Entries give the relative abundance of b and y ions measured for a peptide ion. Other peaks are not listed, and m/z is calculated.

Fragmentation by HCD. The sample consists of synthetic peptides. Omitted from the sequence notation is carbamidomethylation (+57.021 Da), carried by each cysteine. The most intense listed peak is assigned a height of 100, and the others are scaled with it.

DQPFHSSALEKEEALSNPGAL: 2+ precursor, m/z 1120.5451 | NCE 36
	peak 132.102 5 [y1]
	peak 203.139 8 [y2]
	peak 244.093 28 [b2]
	peak 260.160 7 [y3]
	peak 341.146 9 [b3]
	peak 357.213 100 [y4]
	peak 471.256 5 [y5]
	peak 488.214 6 [b4]
	peak 625.273 14 [b5]
	peak 685.323 3 [b12²⁺]
	peak 712.305 10 [b6]
	peak 749.844 4 [b13²⁺]
	peak 785.363 3 [b14²⁺]
	peak 799.337 5 [b7]
	peak 870.374 14 [b8]
	peak 983.458 12 [b9]
	peak 1112.501 17 [b10]
	peak 1240.596 4 [b11]

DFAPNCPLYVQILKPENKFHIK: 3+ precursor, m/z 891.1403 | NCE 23
	peak 263.103 39 [b2]
	peak 334.140 19 [b3]
	peak 705.266 4 [b6]
	peak 984.077 35 [y16²⁺]
	peak 1012.557 9 [y8]
	peak 1064.093 15 [y17²⁺]
	peak 1121.114 13 [y18²⁺]
	peak 1140.652 2 [y9]
	peak 1169.641 100 [y19²⁺]
	peak 1205.159 11 [y20²⁺]

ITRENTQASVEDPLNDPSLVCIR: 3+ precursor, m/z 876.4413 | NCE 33
	peak 175.119 8 [y1]
	peak 215.139 2 [b2]
	peak 288.203 2 [y2]
	peak 358.190 1 [b6²⁺]
	peak 371.240 2 [b3]
	peak 422.220 3 [b7²⁺]
	peak 422.739 8 [y7²⁺]
	peak 448.234 17 [y3]
	peak 457.738 2 [b8²⁺]
	peak 500.283 1 [b4]
	peak 501.254 3 [b9²⁺]
	peak 547.302 12 [y4]
	peak 614.326 3 [b5]
	peak 642.342 8 [y11²⁺]
	peak 660.386 5 [y5]
	peak 672.823 2 [b12²⁺]
	peak 715.373 5 [b6]
	peak 721.350 1 [b13²⁺]
	peak 747.418 9 [y6]
	peak 843.432 10 [b7]
	peak 844.471 100 [y7]
	peak 914.469 11 [b8]
	peak 959.498 14 [y8]
	peak 1001.501 12 [b9]
	peak 1073.541 24 [y9]
	peak 1100.569 6 [b10]
	peak 1186.625 5 [y10]
	peak 1229.612 9 [b11]
	peak 1283.678 16 [y11]
	peak 1344.639 32 [b12]
	peak 1398.705 3 [y12]
	peak 1527.747 3 [y13]
	peak 1554.776 1 [b14]
	peak 1783.846 1 [b16]
	peak 1784.885 1 [y16]

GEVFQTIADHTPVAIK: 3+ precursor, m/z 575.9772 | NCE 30
	peak 147.113 36 [y1]
	peak 187.071 100 [b2]
	peak 260.197 15 [y2]
	peak 286.140 29 [b3]
	peak 331.234 10 [y3]
	peak 440.748 6 [y8²⁺]
	peak 476.267 15 [y9²⁺]
	peak 527.355 21 [y5]
	peak 532.809 11 [y10²⁺]
	peak 583.332 45 [y11²⁺]
	peak 628.403 10 [y6]
	peak 647.362 36 [y12²⁺]
	peak 720.896 70 [y13²⁺]
	peak 765.462 9 [y7]
	peak 770.430 32 [y14²⁺]
	peak 880.489 17 [y8]
	peak 951.526 35 [y9]
	peak 1064.610 13 [y10]

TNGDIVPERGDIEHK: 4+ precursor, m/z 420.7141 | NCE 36
	peak 147.113 100 [y1]
	peak 207.111 9 [y3²⁺]
	peak 216.098 47 [b2]
	peak 273.119 11 [b3]
	peak 284.172 48 [y2]
	peak 388.146 86 [b4]
	peak 492.249 8 [y8²⁺]
	peak 501.230 19 [b5]
	peak 540.775 91 [y9²⁺]

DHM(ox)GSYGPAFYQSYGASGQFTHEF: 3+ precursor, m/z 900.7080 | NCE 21
	peak 432.188 12 [y3]
	peak 466.682 15 [b9²⁺]
	peak 533.235 9 [y4]
	peak 540.216 38 [b10²⁺]
	peak 540.741 12 [y10²⁺]
	peak 621.748 24 [b11²⁺]
	peak 622.273 24 [y11²⁺]
	peak 665.789 17 [y12²⁺]
	peak 680.304 23 [y5]
	peak 685.777 34 [b12²⁺]
	peak 729.293 34 [b13²⁺]
	peak 764.267 11 [b7]
	peak 810.825 15 [b14²⁺]
	peak 811.350 18 [y14²⁺]
	peak 839.336 23 [b15²⁺]
	peak 865.384 50 [y7]
	peak 874.854 43 [b16²⁺]
	peak 884.884 12 [y15²⁺]
	peak 932.357 27 [b9]
	peak 952.416 64 [y8]
	peak 1010.910 11 [b19²⁺]
	peak 1023.453 15 [y9]
	peak 1079.425 38 [b10]
	peak 1080.474 100 [y10]
	peak 1242.488 21 [b11]
	peak 1243.538 22 [y11]
	peak 1330.570 26 [y12]

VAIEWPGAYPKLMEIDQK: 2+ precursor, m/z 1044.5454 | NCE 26
	peak 171.113 3 [b2]
	peak 275.171 32 [y2]
	peak 284.197 12 [b3]
	peak 390.198 12 [y3]
	peak 413.239 41 [b4]
	peak 503.282 4 [y4]
	peak 599.319 49 [b5]
	peak 632.325 3 [y5]
	peak 696.372 9 [b6]
	peak 745.390 62 [y13²⁺]
	peak 763.365 3 [y6]
	peak 824.430 13 [b8]
	peak 838.429 73 [y14²⁺]
	peak 876.450 5 [y7]
	peak 902.951 18 [y15²⁺]
	peak 959.493 26 [y16²⁺]
	peak 971.493 4 [b17²⁺]
	peak 987.493 12 [b9]
	peak 995.011 4 [y17²⁺]
	peak 1101.597 29 [y9]
	peak 1264.661 10 [y10]
	peak 1392.719 13 [y12]
	peak 1489.772 100 [y13]
	peak 1675.851 4 [y14]

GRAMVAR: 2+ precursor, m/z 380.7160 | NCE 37
	peak 175.119 100 [y1]
	peak 214.130 16 [b2]
	peak 246.156 19 [y2]
	peak 258.142 1 [b5²⁺]
	peak 285.167 10 [b3]
	peak 345.224 28 [y3]
	peak 352.205 3 [y6²⁺]
	peak 416.207 50 [b4]
	peak 476.265 43 [y4]
	peak 515.276 36 [b5]
	peak 547.302 81 [y5]
	peak 586.313 9 [b6]

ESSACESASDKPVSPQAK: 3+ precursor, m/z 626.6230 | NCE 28
	peak 147.113 2 [y1]
	peak 217.082 7 [b2]
	peak 218.150 2 [y2]
	peak 265.650 1 [y5²⁺]
	peak 304.114 1 [b3]
	peak 363.711 8 [y7²⁺]
	peak 427.758 5 [y8²⁺]
	peak 443.261 5 [y4]
	peak 485.272 1 [y9²⁺]
	peak 528.788 11 [y10²⁺]
	peak 530.293 6 [y5]
	peak 535.182 1 [b5]
	peak 564.306 12 [y11²⁺]
	peak 607.822 50 [y12²⁺]
	peak 629.362 3 [y6]
	peak 672.344 67 [y13²⁺]
	peak 726.414 20 [y7]
	peak 752.359 100 [y14²⁺]
	peak 787.878 28 [y15²⁺]
	peak 831.394 39 [y16²⁺]
	peak 854.509 2 [y8]
	peak 866.378 1 [b17²⁺]
	peak 874.910 7 [y17²⁺]
	peak 969.536 1 [y9]
	peak 1056.568 2 [y10]
	peak 1127.605 1 [y11]
	peak 1214.638 1 [y12]

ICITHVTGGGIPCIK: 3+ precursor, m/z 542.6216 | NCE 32
	peak 147.113 10 [y1]
	peak 259.144 8 [y4²⁺]
	peak 260.197 8 [y2]
	peak 274.122 24 [b2]
	peak 313.160 13 [b5²⁺]
	peak 362.694 2 [b6²⁺]
	peak 387.206 2 [b3]
	peak 413.218 3 [b7²⁺]
	peak 420.228 6 [y3]
	peak 441.729 4 [b8²⁺]
	peak 451.742 1 [y9²⁺]
	peak 470.239 2 [b9²⁺]
	peak 488.254 2 [b4]
	peak 498.750 2 [b10²⁺]
	peak 517.280 100 [y4]
	peak 569.805 21 [y11²⁺]
	peak 620.329 15 [y12²⁺]
	peak 625.313 12 [b5]
	peak 630.364 3 [y5]
	peak 676.871 17 [y13²⁺]
	peak 687.386 5 [y6]
	peak 724.381 7 [b6]
	peak 744.407 9 [y7]
	peak 756.887 56 [y14²⁺]
	peak 801.429 27 [y8]
	peak 825.429 1 [b7]
	peak 882.450 9 [b8]
	peak 902.476 49 [y9]
	peak 939.472 1 [b9]
	peak 996.493 24 [b10]
	peak 1001.545 15 [y10]
	peak 1109.577 3 [b11]
	peak 1138.604 3 [y11]
	peak 1239.651 3 [y12]

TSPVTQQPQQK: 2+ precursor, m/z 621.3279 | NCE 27
	peak 147.113 2 [y1]
	peak 189.087 4 [b2]
	peak 275.171 1 [y2]
	peak 286.140 1 [b3]
	peak 385.208 3 [b4]
	peak 403.230 1 [y3]
	peak 429.227 1 [y7²⁺]
	peak 478.762 1 [y8²⁺]
	peak 486.256 1 [b5]
	peak 500.283 14 [y4]
	peak 527.288 100 [y9²⁺]
	peak 570.804 3 [y10²⁺]
	peak 614.314 1 [b6]
	peak 628.341 3 [y5]
	peak 742.373 2 [b7]
	peak 756.400 4 [y6]
	peak 839.426 1 [b8]
	peak 857.448 17 [y7]
	peak 956.516 3 [y8]
	peak 967.484 1 [b9]
	peak 1053.569 8 [y9]
	peak 1095.543 1 [b10]
	peak 1140.601 1 [y10]

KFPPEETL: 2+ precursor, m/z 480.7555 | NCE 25
	peak 132.102 100 [y1]
	peak 233.150 62 [y2]
	peak 276.171 39 [b2]
	peak 362.192 4 [y3]
	peak 364.684 7 [b6²⁺]
	peak 373.223 14 [b3]
	peak 415.208 17 [b7²⁺]
	peak 588.288 25 [y5]
	peak 599.319 15 [b5]
	peak 685.340 57 [y6]
	peak 728.361 61 [b6]
	peak 829.409 67 [b7]

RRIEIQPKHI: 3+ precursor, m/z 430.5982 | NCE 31
	peak 132.102 6 [y1]
	peak 157.108 4 [b2²⁺]
	peak 269.161 36 [y2]
	peak 278.172 18 [b4²⁺]
	peak 334.714 6 [b5²⁺]
	peak 398.743 30 [b6²⁺]
	peak 426.294 1 [b3]
	peak 447.269 10 [b7²⁺]
	peak 494.309 4 [y4]
	peak 511.317 100 [b8²⁺]
	peak 555.336 3 [b4]
	peak 579.846 2 [b9²⁺]
	peak 668.420 5 [b5]
	peak 796.479 12 [b6]
	peak 893.532 2 [b7]
	peak 1021.627 4 [b8]

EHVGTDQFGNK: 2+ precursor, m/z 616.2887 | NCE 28
	peak 147.113 6 [y1]
	peak 261.156 5 [y2]
	peak 267.109 88 [b2]
	peak 318.177 12 [y3]
	peak 366.177 48 [b3]
	peak 405.193 5 [y7²⁺]
	peak 423.199 3 [b4]
	peak 465.246 10 [y4]
	peak 483.238 1 [y9²⁺]
	peak 524.246 1 [b5]
	peak 551.767 30 [y10²⁺]
	peak 593.304 11 [y5]
	peak 639.273 5 [b6]
	peak 708.331 9 [y6]
	peak 767.332 4 [b7]
	peak 809.379 10 [y7]
	peak 866.400 100 [y8]
	peak 914.400 4 [b8]
	peak 965.469 82 [y9]
	peak 971.422 2 [b9]
	peak 1085.465 3 [b10]